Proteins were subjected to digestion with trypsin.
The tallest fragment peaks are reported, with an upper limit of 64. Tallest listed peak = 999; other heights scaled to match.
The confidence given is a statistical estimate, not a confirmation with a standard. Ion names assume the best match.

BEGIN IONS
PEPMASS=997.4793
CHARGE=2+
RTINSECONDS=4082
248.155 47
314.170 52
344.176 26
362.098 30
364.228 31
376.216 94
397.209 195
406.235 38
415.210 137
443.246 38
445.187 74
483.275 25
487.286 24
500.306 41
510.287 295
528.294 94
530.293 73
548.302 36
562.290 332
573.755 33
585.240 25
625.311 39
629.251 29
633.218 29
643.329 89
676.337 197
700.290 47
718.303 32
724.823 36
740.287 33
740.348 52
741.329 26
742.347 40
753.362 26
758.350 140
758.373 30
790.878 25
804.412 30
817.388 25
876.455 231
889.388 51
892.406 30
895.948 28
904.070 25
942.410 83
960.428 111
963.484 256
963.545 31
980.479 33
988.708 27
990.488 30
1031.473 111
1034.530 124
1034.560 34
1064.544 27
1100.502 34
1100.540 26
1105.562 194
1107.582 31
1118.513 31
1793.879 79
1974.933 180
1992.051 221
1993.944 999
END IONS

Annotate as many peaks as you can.
314.17 (b3), 362.10 (int DDM), 376.22 (y3), 397.21 (b4-H2O), 443.25 (int LTID), 500.31 (a5), 510.29 (b5-H2O), 528.29 (b5), 562.29 (y4), 625.31 (b6-H2O), 643.33 (b6), 676.34 (y5), 724.82 (y13-H2O(2+)), 740.35 (b7-H2O), 758.35 (b7), 876.46 (y7), 889.39 (b8), 942.41 (b9-H2O), 960.43 (b9), 963.48 (y8), 1031.47 (b10), 1034.53 (y9), 1100.50 (b11-H2O), 1105.56 (y10), 1118.51 (b11), 1793.88 (y16), 1993.94 (precursor)

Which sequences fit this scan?
AELTIDDMAASSLNWQTK
Assignment confidence: 99%
Other candidates: nothing close